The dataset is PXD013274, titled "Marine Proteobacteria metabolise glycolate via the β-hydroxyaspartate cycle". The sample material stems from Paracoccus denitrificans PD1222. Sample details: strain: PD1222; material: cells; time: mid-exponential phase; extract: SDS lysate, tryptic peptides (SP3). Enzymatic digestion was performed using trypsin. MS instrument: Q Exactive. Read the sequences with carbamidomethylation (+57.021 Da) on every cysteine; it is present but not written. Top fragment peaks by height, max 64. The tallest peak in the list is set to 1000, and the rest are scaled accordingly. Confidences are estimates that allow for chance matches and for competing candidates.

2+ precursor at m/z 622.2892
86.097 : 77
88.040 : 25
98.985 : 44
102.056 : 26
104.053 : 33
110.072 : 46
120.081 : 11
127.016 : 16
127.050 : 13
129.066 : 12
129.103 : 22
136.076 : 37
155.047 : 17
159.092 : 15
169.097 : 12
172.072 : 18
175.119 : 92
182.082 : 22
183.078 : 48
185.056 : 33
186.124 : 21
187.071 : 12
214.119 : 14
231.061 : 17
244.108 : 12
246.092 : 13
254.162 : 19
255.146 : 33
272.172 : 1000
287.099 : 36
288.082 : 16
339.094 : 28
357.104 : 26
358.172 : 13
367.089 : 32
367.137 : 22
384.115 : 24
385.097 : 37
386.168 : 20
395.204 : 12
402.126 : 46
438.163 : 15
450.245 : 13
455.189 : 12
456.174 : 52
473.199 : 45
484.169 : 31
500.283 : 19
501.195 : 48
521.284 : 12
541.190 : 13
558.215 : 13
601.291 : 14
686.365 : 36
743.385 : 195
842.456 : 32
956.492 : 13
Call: DDGNVGWIDPR
Assignment confidence: 0.99
Runners-up: n/a
Modified residues: none; Precursor error: +0.7 ppm; Backbone bonds with an ion: 8 of 10; Protein: Ribosome hibernation promoting factor (hpf, A1B597); Location: 179-189; Neutral mass: 1242.564 Da; Residues the ladder does not order: I8-D9
Annotated peaks:
86.097: imm(L/I)
88.040: a(1)
159.092: imm(W)
172.072: internal GN
175.119: y(1)
186.124: internal NV-CO
214.119: internal NV
231.061: b(2)
244.108: internal GW
254.162: y(2)-H2O
255.146: y(2)-NH3
272.172: y(2)
287.099: internal DGN
288.082: b(3)
384.115: b(4)-H2O
385.097: b(4)-NH3
386.168: internal DGNV
402.126: b(4)
473.199: a(5)
484.169: b(5)-NH3
500.283: y(4)
501.195: b(5)
541.190: b(6)-NH3
558.215: b(6)
686.365: y(5)
743.385: y(6)
842.456: y(7)
956.492: y(8)